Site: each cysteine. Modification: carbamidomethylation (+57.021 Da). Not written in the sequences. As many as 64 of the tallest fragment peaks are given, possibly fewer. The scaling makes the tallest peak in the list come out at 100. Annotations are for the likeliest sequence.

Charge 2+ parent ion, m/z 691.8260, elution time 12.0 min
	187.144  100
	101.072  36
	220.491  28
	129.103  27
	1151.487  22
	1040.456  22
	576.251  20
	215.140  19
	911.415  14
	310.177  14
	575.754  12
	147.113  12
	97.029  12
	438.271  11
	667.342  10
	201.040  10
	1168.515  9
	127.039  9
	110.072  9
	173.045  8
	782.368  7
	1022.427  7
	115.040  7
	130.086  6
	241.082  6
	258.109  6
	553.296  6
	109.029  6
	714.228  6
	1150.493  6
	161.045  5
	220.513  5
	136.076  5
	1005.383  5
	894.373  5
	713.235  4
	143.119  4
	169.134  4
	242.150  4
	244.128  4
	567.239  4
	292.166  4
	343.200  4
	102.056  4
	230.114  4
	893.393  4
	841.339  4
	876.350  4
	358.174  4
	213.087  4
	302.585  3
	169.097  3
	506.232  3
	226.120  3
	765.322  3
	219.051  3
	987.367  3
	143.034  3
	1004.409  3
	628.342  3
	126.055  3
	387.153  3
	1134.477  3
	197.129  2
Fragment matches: [(147.113, "y1"), (310.177, "y2"), (438.271, "y3"), (553.296, "y4"), (667.342, "y5"), (782.368, "y6"), (911.415, "y7"), (1040.456, "y8"), (1168.515, "y9"), (215.140, "b2"), (343.200, "b3"), (129.103, "y1-H2O"), (130.086, "y1-NH3"), (292.166, "y2-H2O"), (1150.493, "y9-H2O"), (1151.487, "y9-NH3"), (575.754, "y9-H2O 2+"), (576.251, "y9-NH3 2+"), (197.129, "b2-H2O"), (187.144, "a2"), (230.114, "internal-QE-CO"), (242.150, "internal-LQ"), (244.128, "internal-DK"), (258.109, "internal-QE"), (358.174, "internal-NDK"), (387.153, "internal-QEE"), (101.072, "imm Q"), (102.056, "imm E"), (136.076, "imm Y")]
Peptide matches: {"TLQEEDNDKYK": "high"}
Modifications: none | Elemental formula: C58H91N15O24 | Mass error: +0.9 ppm | Matched intensity: 67% | Bonds covered: 9 of 10 | Protein match: 60S ribosomal protein L5, putative (PF3D7_1424100, Q8ILL3) | Location: 209-219 | Taxon: Plasmodium falciparum | Observed mass: 1381.637 Da

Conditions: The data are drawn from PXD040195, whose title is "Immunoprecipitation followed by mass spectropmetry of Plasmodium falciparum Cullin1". The sample under study is from Plasmodium falciparum 3D7. Sample conditions: material: parasite lysate (asexual erythrocytic stages); genotype: GFP-expressing control; treatment: GFP-Trap immunoprecipitation; time: asynchronous culture; medium: RPMI 1640-albumax with human erythrocytes; extract: GFP-Trap eluate, in-gel tryptic digest. Cleaved with trypsin. Mass spectrometer: Q Exactive HF. Fragmentation method: HCD.